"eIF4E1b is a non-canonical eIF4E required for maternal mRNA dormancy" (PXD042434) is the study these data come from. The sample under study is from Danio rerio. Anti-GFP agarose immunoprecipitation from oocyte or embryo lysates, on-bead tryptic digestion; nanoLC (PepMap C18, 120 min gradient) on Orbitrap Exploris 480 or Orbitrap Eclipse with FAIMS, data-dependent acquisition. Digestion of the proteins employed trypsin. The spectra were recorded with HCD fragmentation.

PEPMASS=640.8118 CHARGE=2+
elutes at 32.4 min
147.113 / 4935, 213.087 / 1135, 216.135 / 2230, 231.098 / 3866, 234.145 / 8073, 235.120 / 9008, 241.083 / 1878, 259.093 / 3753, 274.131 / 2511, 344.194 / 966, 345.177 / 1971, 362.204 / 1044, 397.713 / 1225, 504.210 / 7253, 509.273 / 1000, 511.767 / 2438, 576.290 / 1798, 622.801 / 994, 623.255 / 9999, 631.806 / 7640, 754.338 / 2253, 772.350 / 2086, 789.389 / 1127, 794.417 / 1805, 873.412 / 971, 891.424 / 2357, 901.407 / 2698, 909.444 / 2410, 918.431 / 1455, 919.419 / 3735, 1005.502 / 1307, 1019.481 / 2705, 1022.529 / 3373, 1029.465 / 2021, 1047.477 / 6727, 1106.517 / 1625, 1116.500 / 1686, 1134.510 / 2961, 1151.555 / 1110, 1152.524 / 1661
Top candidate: EEIDREFQSK
Reliability: 99%
Theoretical neutral mass: 1279.6044 Da
Mass error: +3.6 ppm
Share of listed intensity explained: 69%
Bond coverage: 8 of 9
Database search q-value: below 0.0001
Taxon: Danio rerio
Precursor neutral mass: 1279.609 Da
Order not shown by the fragments: R5-E6
Annotation: 147.11 (y1), 216.14 (y2-H2O), 231.10 (a2), 234.15 (y2), 241.08 (b2-H2O), 259.09 (b2), 344.19 (y3-H2O), 345.18 (y3-NH3), 362.20 (y3), 397.71 (y6^2), 509.27 (y4), 511.77 (y8^2), 576.29 (y9^2), 631.81 (p-H2O^2), 754.34 (b6-H2O), 772.35 (b6), 794.42 (y6), 891.42 (a7), 901.41 (b7-H2O), 909.44 (y7), 919.42 (b7), 1005.50 (y8-NH3), 1019.48 (a8), 1022.53 (y8), 1029.47 (b8-H2O), 1047.48 (b8), 1106.52 (a9), 1116.50 (b9-H2O), 1134.51 (b9)